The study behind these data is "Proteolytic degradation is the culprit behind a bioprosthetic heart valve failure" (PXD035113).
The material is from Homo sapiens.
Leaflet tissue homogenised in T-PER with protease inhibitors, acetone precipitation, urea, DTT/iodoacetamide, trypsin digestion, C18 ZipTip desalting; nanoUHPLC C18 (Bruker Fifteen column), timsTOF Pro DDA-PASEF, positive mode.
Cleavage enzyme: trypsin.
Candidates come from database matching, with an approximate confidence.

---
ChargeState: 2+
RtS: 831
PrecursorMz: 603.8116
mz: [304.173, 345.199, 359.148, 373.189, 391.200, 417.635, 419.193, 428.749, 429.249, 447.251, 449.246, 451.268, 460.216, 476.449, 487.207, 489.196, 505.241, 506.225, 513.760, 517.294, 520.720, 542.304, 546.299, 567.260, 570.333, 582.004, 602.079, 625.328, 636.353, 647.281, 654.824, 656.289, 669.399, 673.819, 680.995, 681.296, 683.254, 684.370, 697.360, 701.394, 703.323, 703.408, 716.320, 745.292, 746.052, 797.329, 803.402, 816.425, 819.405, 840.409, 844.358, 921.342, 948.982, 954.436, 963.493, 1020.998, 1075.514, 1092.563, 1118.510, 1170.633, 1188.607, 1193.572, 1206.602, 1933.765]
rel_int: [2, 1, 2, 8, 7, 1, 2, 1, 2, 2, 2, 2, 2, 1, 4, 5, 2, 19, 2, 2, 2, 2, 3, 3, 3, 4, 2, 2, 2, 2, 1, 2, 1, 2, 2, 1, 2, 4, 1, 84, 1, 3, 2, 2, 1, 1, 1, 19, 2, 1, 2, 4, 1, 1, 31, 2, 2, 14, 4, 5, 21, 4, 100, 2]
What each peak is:
mz,ion
701.394,y6
816.425,y7 +D
963.493,y8 +F
546.299,y9++ +K
391.200,b3 +N(deam)KF
506.225,b4 +D
803.402,b7 +PSL
684.370,y6-NH3
373.189,b3-H2O
489.196,b4-NH3
Hits:
- N(deam)KFDPSLTQR	near certain
Modifications: deamidation on N1; Theoretical neutral mass: 1205.6041 Da; Precursor error: +3.8 ppm; Taxon: Homo sapiens